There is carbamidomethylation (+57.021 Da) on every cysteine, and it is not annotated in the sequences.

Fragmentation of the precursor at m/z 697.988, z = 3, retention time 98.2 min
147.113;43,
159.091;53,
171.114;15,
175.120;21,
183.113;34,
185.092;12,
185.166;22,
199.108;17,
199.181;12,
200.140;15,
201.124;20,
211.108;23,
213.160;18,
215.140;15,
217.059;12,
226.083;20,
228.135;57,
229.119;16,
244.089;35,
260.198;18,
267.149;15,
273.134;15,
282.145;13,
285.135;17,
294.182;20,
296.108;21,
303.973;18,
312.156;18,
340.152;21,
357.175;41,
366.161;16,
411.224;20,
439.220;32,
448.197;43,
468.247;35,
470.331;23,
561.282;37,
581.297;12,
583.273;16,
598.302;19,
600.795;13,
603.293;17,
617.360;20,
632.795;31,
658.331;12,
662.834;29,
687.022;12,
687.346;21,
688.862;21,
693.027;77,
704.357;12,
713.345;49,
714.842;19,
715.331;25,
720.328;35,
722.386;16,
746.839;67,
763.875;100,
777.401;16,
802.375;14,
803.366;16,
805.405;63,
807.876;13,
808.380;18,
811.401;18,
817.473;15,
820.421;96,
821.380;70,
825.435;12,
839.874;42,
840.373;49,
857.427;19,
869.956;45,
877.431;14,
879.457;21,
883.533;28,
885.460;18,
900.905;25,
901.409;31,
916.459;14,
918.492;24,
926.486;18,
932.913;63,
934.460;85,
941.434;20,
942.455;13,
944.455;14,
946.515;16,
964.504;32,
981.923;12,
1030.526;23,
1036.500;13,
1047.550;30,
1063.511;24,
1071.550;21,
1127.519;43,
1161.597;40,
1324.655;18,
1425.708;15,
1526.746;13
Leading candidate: LNWGEPMHWDLDM(ox)YIR (99%)
From protein: NADH dehydrogenase [ubiquinone] 1 beta subcomplex subunit 8, mitochondrial (NDUFB8, Q02372)
Protein positions: 99-114
Organism: Bos taurus
Observed mass: 2090.942 Da
Order not fixed by the main ion series: L1-N2, G4-E5, P6-M7, D10-D12, M13-I15
Peak labels: 175.120: y1 | 598.302: y4 | 941.434: y7 | 1127.519: y8 | 632.795: y9++ | 746.839: y11++ | 839.874: y13++ | 932.913: y14++ | 228.135: b2 | 600.795: y9-CH4SO++ | 714.842: y11-CH4SO++ | 807.876: y13-CH4SO++ | 211.108: b2-NH3 | 200.140: a2 | 159.091: imm W | 808.380: y13-CH4SO++ iso1 | 840.373: y13++ iso1
Looks chimeric with: FHYLPFLPTTEDVYDCKVEHLGLNEPLLK/5 at m/z 698.36, with 147.113: y1 | 260.198: y2 | 285.135: b2 | 448.197: b3 | 470.331: y4 | 561.282: b4 | 805.405: b6 | 918.492: b7

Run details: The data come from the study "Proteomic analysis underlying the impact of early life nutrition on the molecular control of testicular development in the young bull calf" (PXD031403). The sample material stems from Bos taurus. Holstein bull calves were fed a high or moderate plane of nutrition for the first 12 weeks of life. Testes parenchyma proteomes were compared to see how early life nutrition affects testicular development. Sample conditions: material: testes parenchyma. Protease used: trypsin. How were the spectra acquired? On Q Exactive, using HCD.